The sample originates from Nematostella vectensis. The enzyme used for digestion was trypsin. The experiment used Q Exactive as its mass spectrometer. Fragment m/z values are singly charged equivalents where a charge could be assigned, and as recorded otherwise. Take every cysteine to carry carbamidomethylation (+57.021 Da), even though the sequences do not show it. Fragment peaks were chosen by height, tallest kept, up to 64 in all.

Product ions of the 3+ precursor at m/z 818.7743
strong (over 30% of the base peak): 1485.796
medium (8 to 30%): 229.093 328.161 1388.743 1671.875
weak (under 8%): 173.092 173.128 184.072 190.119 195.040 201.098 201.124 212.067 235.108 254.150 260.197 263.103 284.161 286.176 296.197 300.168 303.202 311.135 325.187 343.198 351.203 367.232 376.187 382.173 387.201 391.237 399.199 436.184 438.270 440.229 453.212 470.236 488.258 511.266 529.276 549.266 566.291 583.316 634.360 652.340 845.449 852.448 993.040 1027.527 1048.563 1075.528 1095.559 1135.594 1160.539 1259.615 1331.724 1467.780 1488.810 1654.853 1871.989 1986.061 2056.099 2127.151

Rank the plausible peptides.
1) NNVAAISLWPGPVSTEAIKDMLK (99%)

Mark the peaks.
173.128 -> int IS-CO, 201.098 -> a2+, 201.124 -> int IS, 212.067 -> b2-NH3+, 229.093 -> b2+, 254.150 -> int GPV, 260.197 -> y2+, 284.161 -> int PVS, 300.168 -> a3+, 311.135 -> b3-NH3+, 328.161 -> b3+, 343.198 -> int AAIS, 351.203 -> int PGPV, 382.173 -> b4-NH3+, 387.201 -> int SLW, 391.237 -> y3+, 399.199 -> b4+, 453.212 -> b5-NH3+, 470.236 -> b5+, 488.258 -> y4-H2O+, 566.291 -> b6-NH3+, 583.316 -> b6+, 634.360 -> y5+, 652.340 -> b7-H2O+, 993.040 -> y18++, 1048.563 -> y9+, 1135.594 -> y10+, 1331.724 -> y12+, 1388.743 -> y13+, 1467.780 -> y14-H2O+, 1485.796 -> y14+, 1654.853 -> y15-NH3+, 1671.875 -> y15+, 1871.989 -> y17+, 2056.099 -> y19+, 2127.151 -> y20+

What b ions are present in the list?
b2, b3, b4, b5 and b6.

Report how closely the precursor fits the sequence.
Theory gives m/z 818.7736; the error is then +0.9 ppm.

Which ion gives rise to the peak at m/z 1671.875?
For m/z 1671.875, the assignment is y15+: the last 15 residues (WPGPVSTEAIKDMLK), charge 1+.